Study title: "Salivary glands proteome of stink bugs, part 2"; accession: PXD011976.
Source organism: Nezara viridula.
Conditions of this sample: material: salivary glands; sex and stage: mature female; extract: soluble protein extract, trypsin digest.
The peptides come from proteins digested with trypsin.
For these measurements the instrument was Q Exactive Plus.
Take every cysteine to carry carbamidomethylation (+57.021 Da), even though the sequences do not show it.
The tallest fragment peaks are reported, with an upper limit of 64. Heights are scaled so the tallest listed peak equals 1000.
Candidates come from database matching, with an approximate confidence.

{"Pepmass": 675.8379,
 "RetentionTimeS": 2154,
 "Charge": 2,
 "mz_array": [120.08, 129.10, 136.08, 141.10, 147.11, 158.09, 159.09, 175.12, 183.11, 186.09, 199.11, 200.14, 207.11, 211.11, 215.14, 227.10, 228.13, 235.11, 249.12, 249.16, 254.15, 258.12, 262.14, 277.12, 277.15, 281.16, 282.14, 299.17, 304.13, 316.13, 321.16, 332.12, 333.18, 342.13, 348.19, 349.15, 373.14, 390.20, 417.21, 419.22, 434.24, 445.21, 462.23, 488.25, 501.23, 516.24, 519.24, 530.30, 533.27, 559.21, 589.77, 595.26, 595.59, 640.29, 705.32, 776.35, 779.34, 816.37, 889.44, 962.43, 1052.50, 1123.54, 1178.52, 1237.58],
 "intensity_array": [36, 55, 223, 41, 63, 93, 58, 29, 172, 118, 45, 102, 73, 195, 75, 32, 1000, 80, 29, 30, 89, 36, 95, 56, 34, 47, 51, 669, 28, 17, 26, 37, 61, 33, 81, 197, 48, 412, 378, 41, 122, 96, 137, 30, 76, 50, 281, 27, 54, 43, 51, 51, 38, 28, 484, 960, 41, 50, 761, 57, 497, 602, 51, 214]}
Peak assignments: 147.11 y1; 262.14 y2; 333.18 y3; 390.20 y4; 519.24 y5; 705.32 y6; 776.35 y7; 889.44 y8; 1052.50 y9; 1123.54 y10; 1237.58 y11; 228.13 b2; 299.17 b3; 462.23 b4; 129.10 y1-H2O; 501.23 y5-H2O; 211.11 b2-NH3; 281.16 b3-H2O; 282.14 b3-NH3; 445.21 b4-NH3; 200.14 a2; 434.24 a4; 158.09 int(NA-CO); 186.09 int(NA); 207.11 int(AY-CO); 235.11 int(AY); 249.16 int(YL-CO); 258.12 int(AW); 277.15 int(YL); 316.13 int(WE); 348.19 int(AYL); 349.15 int(NAY); 136.08 Y immonium; 159.09 W immonium
Best hit: INAYLAWEGADK
P(correct): 0.99
Monoisotopic mass: 1349.6616 Da
Error: -0.2 ppm
Matched intensity: 82%
Bond coverage: 11 of 11
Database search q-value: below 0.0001
Observed mass: 1349.661 Da
Residues whose order the peaks leave open: none